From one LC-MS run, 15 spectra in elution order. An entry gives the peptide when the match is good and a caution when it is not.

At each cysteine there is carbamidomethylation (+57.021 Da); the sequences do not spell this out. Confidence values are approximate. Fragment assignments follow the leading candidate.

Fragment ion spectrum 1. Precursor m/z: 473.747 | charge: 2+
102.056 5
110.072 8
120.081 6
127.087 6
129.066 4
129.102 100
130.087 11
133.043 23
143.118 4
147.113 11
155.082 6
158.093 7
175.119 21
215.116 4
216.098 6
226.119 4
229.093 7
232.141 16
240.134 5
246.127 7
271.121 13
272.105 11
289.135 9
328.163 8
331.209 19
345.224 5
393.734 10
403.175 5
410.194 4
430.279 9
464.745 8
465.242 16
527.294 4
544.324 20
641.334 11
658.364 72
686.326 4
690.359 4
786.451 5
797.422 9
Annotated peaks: y1 +R 175.12; y2 +G 232.14; y3 +V 331.21; y4 +V 430.28; y5 +N 544.32; y6 +N 658.36; y7(2+) +K 393.73; b2 +CK 289.14; b3 +N 403.18; y1-NH3 158.09; y2-NH3 215.12; y5-NH3 527.29; y6-NH3 641.33; b2-H2O 271.12; b2-NH3 272.11; a1 133.04; p-H2O(2+) 464.75; internal NN 229.09; internal NNV 328.16
Call: CKNNVVGR
Match confidence: firm, 99%

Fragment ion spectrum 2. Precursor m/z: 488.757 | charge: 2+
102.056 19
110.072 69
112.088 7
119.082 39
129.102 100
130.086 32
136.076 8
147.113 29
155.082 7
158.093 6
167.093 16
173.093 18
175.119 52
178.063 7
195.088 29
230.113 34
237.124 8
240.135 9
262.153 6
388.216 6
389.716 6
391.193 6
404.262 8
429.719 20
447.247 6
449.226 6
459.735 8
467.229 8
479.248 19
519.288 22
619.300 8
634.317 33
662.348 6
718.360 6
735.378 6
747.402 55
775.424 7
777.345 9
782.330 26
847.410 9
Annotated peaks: y1 +K 147.11; y3 +RT 404.26; y4 +D 519.29; y5 +D 634.32; y6 +L 747.40; b2 +TQ 230.11; y1-H2O 129.10; y1-NH3 130.09; y7-NH3(2+) 429.72; immonium R-NH3 112.09
Call: TQLDDRTK
Match confidence: firm, 99%

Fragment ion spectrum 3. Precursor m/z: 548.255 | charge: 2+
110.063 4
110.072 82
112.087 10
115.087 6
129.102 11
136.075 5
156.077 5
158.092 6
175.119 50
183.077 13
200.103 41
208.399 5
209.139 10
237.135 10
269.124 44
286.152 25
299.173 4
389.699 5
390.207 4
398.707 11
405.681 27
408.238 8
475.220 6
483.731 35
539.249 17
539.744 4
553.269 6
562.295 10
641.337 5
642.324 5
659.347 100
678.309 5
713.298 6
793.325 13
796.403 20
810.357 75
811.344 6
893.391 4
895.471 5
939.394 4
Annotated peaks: y1 +R 175.12; y3 +SQ 390.21; y4 +Y 553.27; y5 +C 713.30; y6 +P 810.36; y6(2+) 405.68; y7(2+) +R 483.73; b2 +ER 286.15; b6 793.33; y1-NH3 158.09; y7-NH3(2+) 475.22; b2-NH3 269.12; p-H2O(2+) 539.25; p-NH3(2+) 539.74; immonium R-NH3 112.09; immonium Y 136.08
Call: ERPCYSQR
Match confidence: firm, 99%
Probable co-eluting peptide: AQVHPSSVNR (2+, m/z 547.79): b2 200.10; b3 299.17; y5 562.30; y6 659.35; y7 796.40; y8 895.47

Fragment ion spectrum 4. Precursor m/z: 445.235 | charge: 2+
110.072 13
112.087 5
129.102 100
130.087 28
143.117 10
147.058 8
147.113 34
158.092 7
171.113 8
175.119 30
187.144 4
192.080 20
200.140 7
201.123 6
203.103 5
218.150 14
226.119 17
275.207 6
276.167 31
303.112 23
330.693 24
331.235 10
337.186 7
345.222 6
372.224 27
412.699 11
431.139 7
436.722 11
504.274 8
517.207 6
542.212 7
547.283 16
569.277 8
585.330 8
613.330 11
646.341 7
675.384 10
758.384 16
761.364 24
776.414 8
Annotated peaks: y1 +K 147.11; y2 +A 218.15; y3 +L 331.24; y6 +EAD 646.34; y7 +D 761.36; y1-H2O 129.10; y1-NH3 130.09; y2-H2O 200.14; y2-NH3 201.12; b2-H2O 226.12; b5-NH3 542.21; p-NH3(2+) 436.72; internal DEAD 431.14
Call: KDEADLAK
Match confidence: firm, 99%

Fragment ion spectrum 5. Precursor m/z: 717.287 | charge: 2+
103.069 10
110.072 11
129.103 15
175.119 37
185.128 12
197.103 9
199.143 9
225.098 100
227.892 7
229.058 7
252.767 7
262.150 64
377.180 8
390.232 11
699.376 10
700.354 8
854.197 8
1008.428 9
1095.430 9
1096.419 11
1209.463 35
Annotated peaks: y1 +R 175.12; y2 +S 262.15; y3 +D 377.18; y9 1095.43; y10 +N 1209.46; b2 +SH 225.10; a2 197.10; immonium H 110.07
Call: SHNSWENSDDSR
Match confidence: good, 90%

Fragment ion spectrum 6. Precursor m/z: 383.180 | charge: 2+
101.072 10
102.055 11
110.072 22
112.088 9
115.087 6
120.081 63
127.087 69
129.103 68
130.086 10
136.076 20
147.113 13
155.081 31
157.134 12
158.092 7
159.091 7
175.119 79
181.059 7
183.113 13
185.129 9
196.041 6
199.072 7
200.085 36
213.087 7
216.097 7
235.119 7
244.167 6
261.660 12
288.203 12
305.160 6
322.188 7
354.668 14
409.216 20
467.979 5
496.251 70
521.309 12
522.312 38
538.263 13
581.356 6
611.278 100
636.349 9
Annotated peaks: y1 +R 175.12; y2 +F 322.19; y3 +S 409.22; y4 +S 496.25; y5 +D 611.28; y6(2+) +P 354.67; b2 +GP 155.08; y1-NH3 158.09; y2-NH3 305.16; a2 127.09; internal PD 213.09; immonium R-NH3 112.09; immonium F 120.08
Call: GPDSSFR
Match confidence: firm, 99%

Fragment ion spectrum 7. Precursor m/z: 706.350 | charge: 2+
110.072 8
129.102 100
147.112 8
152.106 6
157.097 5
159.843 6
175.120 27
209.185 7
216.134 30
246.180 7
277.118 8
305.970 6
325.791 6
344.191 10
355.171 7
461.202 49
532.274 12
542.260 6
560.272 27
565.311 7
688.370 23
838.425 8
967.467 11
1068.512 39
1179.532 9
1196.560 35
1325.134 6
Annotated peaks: y1 +R 175.12; y4 +NYI 565.31; y6 +CL 838.43; y7 +E 967.47; y8 +T 1068.51; y9 +Q 1196.56; b2 +SK 216.13; b3 +Q 344.19; y9-NH3 1179.53
Call: SKQTECLNYIR
Match confidence: good, 90%

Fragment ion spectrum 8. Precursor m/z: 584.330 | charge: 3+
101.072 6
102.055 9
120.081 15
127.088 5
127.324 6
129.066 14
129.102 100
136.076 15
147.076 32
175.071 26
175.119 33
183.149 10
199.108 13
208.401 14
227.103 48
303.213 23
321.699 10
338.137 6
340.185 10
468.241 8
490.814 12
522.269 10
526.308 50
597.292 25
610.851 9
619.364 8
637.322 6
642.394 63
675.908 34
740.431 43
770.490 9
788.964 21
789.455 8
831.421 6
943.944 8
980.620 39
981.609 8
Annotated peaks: y1 +R 175.12; y2 +K 303.21; y5 +PLE 642.39; y5(2+) 321.70; y6 +K 770.49; y8 +PI 980.62; y8(2+) 490.81; y10(2+) +QE 619.36; y11(2+) +I 675.91; y12(2+) +E 740.43; y13(2+) +P 788.96; y13(3+) 526.31; b2 +SS 175.07; y10-NH3(2+) 610.85; a2 147.08; internal PE-CO 199.11; internal PE 227.10; internal PEI 340.19; internal PEIQ 468.24; immonium Q 101.07; immonium E 102.06
Call: SSPEIQEPIKPLEKR
Match confidence: firm, 99%

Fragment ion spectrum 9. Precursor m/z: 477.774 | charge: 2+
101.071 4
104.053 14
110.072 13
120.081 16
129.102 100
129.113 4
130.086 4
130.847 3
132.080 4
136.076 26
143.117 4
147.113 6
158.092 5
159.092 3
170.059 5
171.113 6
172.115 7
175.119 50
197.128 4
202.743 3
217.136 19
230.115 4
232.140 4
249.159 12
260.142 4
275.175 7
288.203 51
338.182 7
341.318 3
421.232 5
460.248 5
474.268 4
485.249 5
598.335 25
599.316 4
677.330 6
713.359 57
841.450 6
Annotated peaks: y1 +R 175.12; y2 +Y 338.18; y3 +F 485.25; y4 +L 598.34; y5 +D 713.36; y6 +K 841.45; y6(2+) 421.23; y1-NH3 158.09; immonium F 120.08; immonium R 129.11; immonium Y 136.08
Call: LKDLFYR
Match confidence: firm, 99%

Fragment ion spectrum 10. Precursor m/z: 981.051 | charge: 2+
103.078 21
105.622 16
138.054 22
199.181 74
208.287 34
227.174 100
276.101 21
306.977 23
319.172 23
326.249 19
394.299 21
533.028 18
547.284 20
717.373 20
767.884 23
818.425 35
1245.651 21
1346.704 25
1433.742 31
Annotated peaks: y3 +SGR 319.17; y5 +VE 547.28; y11 1245.65; y12 +T 1346.70; y13 +S 1433.74; y13(2+) 717.37; y15(2+) +TT 818.43; b2 +LL 227.17; b3 +V 326.25; a2 199.18
Call: LLVTTSTSLQKEIVESGR
Match confidence: good, 90%

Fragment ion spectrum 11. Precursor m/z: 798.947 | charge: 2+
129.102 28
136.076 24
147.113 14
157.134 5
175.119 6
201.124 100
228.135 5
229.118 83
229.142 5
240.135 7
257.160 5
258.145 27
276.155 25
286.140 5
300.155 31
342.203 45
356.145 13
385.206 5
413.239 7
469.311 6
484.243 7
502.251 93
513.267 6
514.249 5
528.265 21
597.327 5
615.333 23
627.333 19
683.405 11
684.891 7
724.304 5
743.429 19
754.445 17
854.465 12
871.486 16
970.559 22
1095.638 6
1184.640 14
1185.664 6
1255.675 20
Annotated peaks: y1 +K 147.11; y2 +E 276.16; y4 +PE 502.25; y5 +L 615.33; y6 +K 743.43; y7 +Q 871.49; y8 +V 970.56; y10 +DV 1184.64; y11 +A 1255.68; y12(2+) +L 684.89; b2 +DI 229.12; b3 +L 342.20; b4 +A 413.24; b5 +D 528.27; b6 +V 627.33; b8 +VQ 854.47; b10 +KL 1095.64; y1-H2O 129.10; y2-H2O 258.15; y4-H2O 484.24; y5-H2O 597.33; a2 201.12; internal VQ 228.14; internal QK 257.16; internal ADV 286.14; internal LAD 300.16; internal PEE 356.15; internal ADVV 385.21; internal VQKL 469.31
Call: DILADVVQKLPEEK
Match confidence: firm, 99%

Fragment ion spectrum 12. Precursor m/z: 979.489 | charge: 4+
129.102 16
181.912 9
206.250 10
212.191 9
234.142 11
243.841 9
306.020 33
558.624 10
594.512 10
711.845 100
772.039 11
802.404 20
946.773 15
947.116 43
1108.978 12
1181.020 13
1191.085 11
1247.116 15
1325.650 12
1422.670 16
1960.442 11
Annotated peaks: y2 +SK 234.14; y13 1422.67; y13(2+) 711.85; b7 802.40; b22(2+) 1247.12; y1-H2O 129.10
Call: GPDQYKIPAICDM[Oxidation]PTELHIALLPPSQNSNTLYSSK
Match confidence: tentative, 60%
Lower-ranked matches: another sequence or form (tentative, 40%)

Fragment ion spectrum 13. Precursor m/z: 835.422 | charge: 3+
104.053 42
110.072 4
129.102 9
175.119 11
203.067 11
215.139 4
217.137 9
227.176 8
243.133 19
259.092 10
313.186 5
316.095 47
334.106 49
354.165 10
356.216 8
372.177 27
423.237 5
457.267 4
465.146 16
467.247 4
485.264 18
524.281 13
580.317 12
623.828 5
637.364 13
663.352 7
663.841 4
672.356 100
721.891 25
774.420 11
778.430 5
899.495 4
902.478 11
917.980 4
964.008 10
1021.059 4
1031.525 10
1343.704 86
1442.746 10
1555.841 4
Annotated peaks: y1 +R 175.12; y3 +FT 423.24; y4 +T 524.28; y5 +L 637.36; y6 +H 774.42; y7 +Q 902.48; y8 +E 1031.53; y9(2+) +K 580.32; y10(2+) +S 623.83; y11 +P 1343.70; y11(2+) 672.36; y12(2+) +V 721.89; y13 +L 1555.84; y13(2+) 778.43; y15(2+) +EL 899.50; y16(2+) +E 964.01; b2 +DS 203.07; b3 +M 334.11; b4 +M 465.15; y11-H2O(2+) 663.35; y11-NH3(2+) 663.84; b3-H2O 316.10; internal LT 215.14; internal LL 227.18; internal IE 243.13; internal EE 259.09; internal PSK 313.19; internal IEE-H2O 354.17; internal ELL 356.22; internal IEE 372.18; immonium M 104.05; immonium H 110.07
Call: DSMMIEELLVPSKEQHLTFTR
Match confidence: firm, 99%

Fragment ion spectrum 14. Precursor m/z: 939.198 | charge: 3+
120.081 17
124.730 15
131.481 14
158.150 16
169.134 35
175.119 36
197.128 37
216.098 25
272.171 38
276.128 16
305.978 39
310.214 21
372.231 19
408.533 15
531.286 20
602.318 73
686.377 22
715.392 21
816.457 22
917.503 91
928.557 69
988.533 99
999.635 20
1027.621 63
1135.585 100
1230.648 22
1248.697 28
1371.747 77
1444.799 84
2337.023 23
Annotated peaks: y1 +R 175.12; y4 +ENI 531.29; y5 +A 602.32; y6 +I 715.39; y7 +T 816.46; y8 +T 917.50; y9 +A 988.53; y10 +F 1135.59; y11 +L 1248.70; y13 +PV 1444.80; b8 928.56; b9 +V 1027.62; b12 +SQE 1371.75; b12(2+) 686.38; internal PV-CO 169.13; internal PV 197.13; internal SQ 216.10; immonium F 120.08
Call: FLREIIGVVSQEPVLFATTIAENIR
Match confidence: good, 90%

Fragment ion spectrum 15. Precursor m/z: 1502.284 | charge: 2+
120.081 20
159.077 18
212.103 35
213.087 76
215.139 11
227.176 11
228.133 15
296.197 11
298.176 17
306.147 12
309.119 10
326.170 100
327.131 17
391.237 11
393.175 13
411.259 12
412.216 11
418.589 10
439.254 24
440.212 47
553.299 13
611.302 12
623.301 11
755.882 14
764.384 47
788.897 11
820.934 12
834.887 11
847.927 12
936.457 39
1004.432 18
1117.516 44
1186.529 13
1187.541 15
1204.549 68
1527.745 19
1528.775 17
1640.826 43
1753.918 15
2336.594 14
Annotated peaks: y6 611.30; y9 +PDI 936.46; b8 1004.43; b9 +L 1117.52; b10 +S 1204.55; b13 +PIL 1527.75; b13(2+) 764.38; b14 +L 1640.83; b14(2+) 820.93; b15 +L 1753.92; b3-H2O 327.13; b4-H2O 440.21; b10-H2O 1186.53; b10-NH3 1187.54; b13-NH3(2+) 755.88; internal TG 159.08; internal NP 212.10; internal PD 213.09; internal TL 215.14; internal IL 227.18; internal LN 228.13; internal LSP 298.18; internal PDI 326.17; internal TGFS 393.18; internal LSPI 411.26; internal SLNP 412.22; internal PDII 439.25; immonium F 120.08
Call: ENTLMFMHLSPILLLSLNPDIITGFSS
Match confidence: good, 90%

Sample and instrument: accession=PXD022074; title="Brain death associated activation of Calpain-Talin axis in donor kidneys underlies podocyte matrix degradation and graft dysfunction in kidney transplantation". Sample species: Homo sapiens. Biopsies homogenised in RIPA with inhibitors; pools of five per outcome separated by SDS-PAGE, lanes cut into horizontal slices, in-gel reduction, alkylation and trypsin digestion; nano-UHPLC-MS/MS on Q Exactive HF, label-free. The sample: run type: fraction series; material: kidney cortex biopsy, pooled; fraction: gel slice 06. The digestion used trypsin. The measurements were made on Q Exactive HF.